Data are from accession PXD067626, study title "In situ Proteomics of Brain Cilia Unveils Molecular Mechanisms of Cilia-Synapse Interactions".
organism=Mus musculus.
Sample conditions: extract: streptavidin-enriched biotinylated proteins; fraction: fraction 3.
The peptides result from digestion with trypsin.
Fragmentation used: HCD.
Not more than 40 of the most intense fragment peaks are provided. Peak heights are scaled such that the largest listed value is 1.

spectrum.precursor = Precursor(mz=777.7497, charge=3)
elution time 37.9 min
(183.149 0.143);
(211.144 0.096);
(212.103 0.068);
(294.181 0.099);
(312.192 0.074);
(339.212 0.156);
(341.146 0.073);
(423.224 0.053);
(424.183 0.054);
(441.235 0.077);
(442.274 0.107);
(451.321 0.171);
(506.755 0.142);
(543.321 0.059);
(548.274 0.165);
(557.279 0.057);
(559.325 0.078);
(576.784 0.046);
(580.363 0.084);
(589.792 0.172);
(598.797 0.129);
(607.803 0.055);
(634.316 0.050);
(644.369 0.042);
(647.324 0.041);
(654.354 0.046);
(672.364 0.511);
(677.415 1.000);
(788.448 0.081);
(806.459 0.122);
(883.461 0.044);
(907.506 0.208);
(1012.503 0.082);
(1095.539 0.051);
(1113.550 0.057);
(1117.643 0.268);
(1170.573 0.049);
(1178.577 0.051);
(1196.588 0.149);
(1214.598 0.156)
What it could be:
1) (+304.21)-HTEPNETTPLTEPEK(+304.21), probability 99%
PTMs: a TMTpro tag on the N-terminus and a TMTpro tag on K15
Molecular formula: C89[13C]14H165N21[15N]4O35
Precursor error: +0.9 ppm
Share of listed intensity explained: 91%
Cleavages seen: 12 of 14
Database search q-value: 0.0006
Protein match: Isoform 2 of Neural cell adhesion molecule 1 (Ncam1, P13595-2)
Residues: 796-810
Taxon: Mus musculus
Observed mass: 2330.227 Da
Peak assignments: y3+ (677.42) | b3+ (672.36) | y7+ (1117.64) | y5+ (907.51) | y1+ (451.32) | b7-H2O++ (548.27) | y3++ (339.21) | b8+ (1214.60) | b8-H2O+ (1196.59) | internal PL-CO (183.15) | b6++ (506.76) | b8-H2O++ (598.80) | y4+ (806.46) | b1+ (442.27) | internal TPL-H2O (294.18) | internal PL (211.14) | y2+ (580.36) | b6+ (1012.50) | y4-H2O+ (788.45) | y7++ (559.33) | internal PLTE (441.24) | internal TPL (312.19) | internal EPN (341.15) | internal PN (212.10) | b2+ (543.32) | b7++ (557.28) | b7+ (1113.55) | b8++ (607.80) | b7-H2O+ (1095.54) | b3-H2O+ (654.35) | b5+ (883.46) | a3+ (644.37) | b9-H2O++ (647.32)